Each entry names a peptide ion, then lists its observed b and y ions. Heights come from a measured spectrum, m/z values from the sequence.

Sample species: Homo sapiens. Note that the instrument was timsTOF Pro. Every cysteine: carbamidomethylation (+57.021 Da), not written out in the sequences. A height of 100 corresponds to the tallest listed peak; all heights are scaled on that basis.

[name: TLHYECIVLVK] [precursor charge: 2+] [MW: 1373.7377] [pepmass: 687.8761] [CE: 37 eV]
246.181 = 39 y2, 352.198 = 100 b3, 458.334 = 30 y4, 515.261 = 30 b4, 644.304 = 48 b5, 731.448 = 37 y6, 804.334 = 53 b6, 860.491 = 34 y7,
917.419 = 21 b7, 1016.487 = 73 b8, 1023.554 = 90 y8, 1129.571 = 26 b9

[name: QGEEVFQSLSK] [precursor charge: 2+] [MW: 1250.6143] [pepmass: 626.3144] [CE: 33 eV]
347.229 = 74 y3, 434.261 = 100 y4, 562.320 = 18 y5, 709.388 = 69 y6, 808.456 = 78 y7, 937.499 = 44 y8, 1018.484 = 98 b9, 1066.542 = 55 y9,
1123.563 = 59 y10

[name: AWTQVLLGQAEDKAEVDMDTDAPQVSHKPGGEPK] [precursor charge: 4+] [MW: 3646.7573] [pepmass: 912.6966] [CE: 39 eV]
244.166 = 45 y2, 258.124 = 34 b2, 359.171 = 49 b3, 487.230 = 22 b4, 584.304 = 18 y6, 586.298 = 9 b5, 630.838 = 100 y12^2+, 699.382 = 25 b6,
712.399 = 26 y7, 756.396 = 27 b14^2+, 774.394 = 31 y15^2+, 812.466 = 24 b7, 831.908 = 29 y16^2+, 849.458 = 18 y8, 869.488 = 27 b8, 897.428 = 7 y17^2+,
927.965 = 19 b17^2+, 936.490 = 13 y9, 997.547 = 30 b9, 1004.476 = 25 y19^2+, 1035.558 = 41 y10, 1050.999 = 29 b19^2+, 1068.997 = 25 y20^2+, 1226.076 = 22 y23^2+,
1260.670 = 18 y12, 1326.116 = 13 y25^2+, 1356.645 = 34 b25^2+, 1418.656 = 20 y27^2+, 1440.748 = 4 b13

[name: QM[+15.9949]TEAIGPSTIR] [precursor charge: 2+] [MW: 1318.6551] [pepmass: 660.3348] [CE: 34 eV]
476.283 = 14 y4, 506.192 = 15 b4, 573.336 = 38 y5, 577.229 = 14 b5, 630.357 = 100 y6, 690.313 = 21 b6, 743.441 = 26 y7, 814.478 = 41 y8,
943.521 = 8 y9, 1032.467 = 19 b10, 1044.568 = 16 y10

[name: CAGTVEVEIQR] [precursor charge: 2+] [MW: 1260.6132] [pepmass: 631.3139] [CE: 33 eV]
232.075 = 79 b2, 390.144 = 61 b4, 545.304 = 64 y4, 644.373 = 58 y5, 717.324 = 77 b7, 773.415 = 36 y6, 872.484 = 31 y7, 973.531 = 28 y8,
1030.553 = 100 y9, 1101.590 = 39 y10

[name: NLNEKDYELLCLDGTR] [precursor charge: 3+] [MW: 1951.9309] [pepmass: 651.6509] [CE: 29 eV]
228.134 = 23 b2, 333.188 = 36 y3, 361.169 = 27 y6^2+, 417.711 = 26 y7^2+, 448.215 = 26 y4, 471.220 = 4 b4, 474.253 = 14 y8^2+, 503.727 = 20 b8^2+,
538.774 = 26 y9^2+, 560.269 = 42 b9^2+, 561.299 = 39 y5, 616.812 = 10 b10^2+, 696.827 = 18 b11^2+, 714.342 = 9 b6, 721.330 = 100 y6, 741.867 = 21 y12^2+,
753.369 = 17 b12^2+, 806.388 = 8 y13^2+, 834.414 = 48 y7, 863.409 = 11 y14^2+, 877.405 = 20 b7, 919.951 = 13 y15^2+, 947.498 = 40 y8, 1006.448 = 30 b8,
1076.541 = 4 y9, 1119.532 = 17 b9, 1232.616 = 4 b10, 1239.604 = 8 y10, 1354.631 = 12 y11, 1392.646 = 3 b11, 1482.726 = 6 y12

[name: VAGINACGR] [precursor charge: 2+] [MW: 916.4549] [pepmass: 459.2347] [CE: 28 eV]
392.171 = 54 y3, 463.208 = 53 y4, 577.251 = 45 y5, 690.335 = 100 y6, 747.357 = 91 y7, 818.394 = 58 y8

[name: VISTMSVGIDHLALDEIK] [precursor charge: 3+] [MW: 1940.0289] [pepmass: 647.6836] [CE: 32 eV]
260.197 = 60 y2, 389.239 = 100 y3, 504.266 = 80 y4, 527.282 = 53 y9^2+, 617.350 = 66 y5, 619.312 = 36 b6, 661.869 = 67 y12^2+, 688.388 = 55 y6,
705.385 = 55 y13^2+, 770.906 = 53 y14^2+, 821.429 = 37 y15^2+, 864.945 = 71 y16^2+, 921.487 = 39 y17^2+, 1053.557 = 23 y9, 1223.663 = 29 y11, 1409.763 = 38 y13

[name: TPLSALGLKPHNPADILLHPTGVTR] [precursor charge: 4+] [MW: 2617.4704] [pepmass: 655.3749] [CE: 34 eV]
312.192 = 17 b3, 375.235 = 19 y3, 384.212 = 27 y7^2+, 399.224 = 25 b4, 432.257 = 24 y4, 470.261 = 15 b5, 533.304 = 18 y5, 553.838 = 29 y10^2+,
558.332 = 14 b11^2+, 630.357 = 100 y6, 646.870 = 24 y12^2+, 695.396 = 31 y13^2+, 752.418 = 14 y14^2+, 756.912 = 27 b15^2+, 767.416 = 32 y7, 869.473 = 7 y16^2+,
869.996 = 21 b17^2+, 880.500 = 5 y8, 993.584 = 13 y9, 1389.785 = 13 y13

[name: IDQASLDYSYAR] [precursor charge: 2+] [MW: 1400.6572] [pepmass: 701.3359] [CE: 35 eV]
357.177 = 95 b3, 409.219 = 59 y3, 428.214 = 53 b4, 659.315 = 80 y5, 774.342 = 95 y6, 887.426 = 100 y7, 974.458 = 25 y8, 1045.495 = 72 y9,
1156.516 = 59 b10, 1288.580 = 40 y11

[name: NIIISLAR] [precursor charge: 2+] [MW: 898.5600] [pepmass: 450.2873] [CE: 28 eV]
359.240 = 63 y3, 446.272 = 87 y4, 541.334 = 64 b5, 559.356 = 66 y5, 672.440 = 74 y6, 785.524 = 100 y7

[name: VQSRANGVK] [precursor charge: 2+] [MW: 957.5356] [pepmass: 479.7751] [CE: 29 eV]
246.181 = 69 y2, 315.166 = 57 b3, 471.267 = 100 b4, 488.283 = 80 y5, 542.305 = 49 b5, 644.384 = 86 y6, 713.369 = 28 b7

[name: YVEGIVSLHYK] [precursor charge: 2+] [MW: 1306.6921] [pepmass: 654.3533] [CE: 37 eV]
263.139 = 62 b2, 310.176 = 57 y2, 392.182 = 64 b3, 447.235 = 46 y3, 449.203 = 71 b4, 560.319 = 59 y4, 562.287 = 76 b5, 647.351 = 87 y5,
746.420 = 98 y6, 859.504 = 65 y7, 916.525 = 70 y8, 1045.568 = 100 y9, 1144.636 = 19 y10